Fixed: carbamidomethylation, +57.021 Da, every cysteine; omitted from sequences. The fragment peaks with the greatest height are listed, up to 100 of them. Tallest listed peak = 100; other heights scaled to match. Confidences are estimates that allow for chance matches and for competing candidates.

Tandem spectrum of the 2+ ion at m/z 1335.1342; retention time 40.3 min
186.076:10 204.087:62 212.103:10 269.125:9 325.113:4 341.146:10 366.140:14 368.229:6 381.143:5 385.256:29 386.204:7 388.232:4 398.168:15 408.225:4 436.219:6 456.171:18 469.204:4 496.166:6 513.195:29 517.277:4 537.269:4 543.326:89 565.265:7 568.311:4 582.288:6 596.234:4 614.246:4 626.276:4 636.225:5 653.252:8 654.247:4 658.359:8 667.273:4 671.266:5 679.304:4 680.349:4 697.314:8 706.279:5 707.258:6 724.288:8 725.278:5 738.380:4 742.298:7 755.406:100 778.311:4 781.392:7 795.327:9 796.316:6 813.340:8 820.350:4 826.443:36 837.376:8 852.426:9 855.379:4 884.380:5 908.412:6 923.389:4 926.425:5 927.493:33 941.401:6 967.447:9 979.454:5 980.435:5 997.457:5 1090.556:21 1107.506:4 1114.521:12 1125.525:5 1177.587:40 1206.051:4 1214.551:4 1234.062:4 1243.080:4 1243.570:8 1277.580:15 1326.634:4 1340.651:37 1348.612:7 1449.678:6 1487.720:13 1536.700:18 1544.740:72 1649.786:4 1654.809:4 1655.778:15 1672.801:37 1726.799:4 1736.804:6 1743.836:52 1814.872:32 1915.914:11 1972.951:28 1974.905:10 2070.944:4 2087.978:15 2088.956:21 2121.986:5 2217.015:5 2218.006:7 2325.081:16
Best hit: AIGPNEDGTAAQGFYSYTAPDGTPIR - confident
Chemical formula: C117H173N31O41
Calculated monoisotopic mass: 2668.2405 Da
From protein: Endocuticle structural glycoprotein Abd-1 (Abd-1, A0A222NTA5)
Precursor neutral mass: 2668.254 Da
Stretches of unproven order: A1-I2, P4-N5, G22-T23, P24-R26
Fragment matches:
  212.103 PN internal
  269.125 GPN internal
  341.146 PNE internal
  368.229 y3-NH3
  385.256 y3
  398.168 GPNE internal
  436.219 b5-NH3
  456.171 PNED internal
  513.195 PNEDG internal
  543.326 y5
  565.265 b6-NH3
  582.288 b6
  614.246 PNEDGT internal
  658.359 y6
  679.304 b7-H2O
  697.314 b7
  738.380 y7-NH3
  755.406 y7
  826.443 y8
  837.376 b9-H2O
  855.379 b9
  908.412 b10-H2O
  926.425 b10
  927.493 y9
  979.454 b11-H2O
  980.435 b11-NH3
  997.457 b11
  1090.556 y10
  1107.506 b12-H2O
  1125.525 b12
  1177.587 y11
  1206.051 y23-NH3^2
  1214.551 y23^2
  1234.062 y24-H2O^2
  1243.080 y24^2
  1340.651 y12
  1487.720 y13
  1544.740 y14
  1655.778 y15-NH3
  1672.801 y15
  1726.799 y16-NH3
  1743.836 y16
  1814.872 y17
  1915.914 y18
  1972.951 y19
  2070.944 y20-NH3
  2087.978 y20
  2217.015 y21
  2218.006 y21 M+1

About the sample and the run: Six edible insect species were profiled by nanoflow LC-MS/MS to build homology-based protein databases and detect allergens. The design compares species rather than treatments. The sample: material: dried whole insect powder. The digesting enzyme was trypsin. Spectrometer: Q Exactive HF.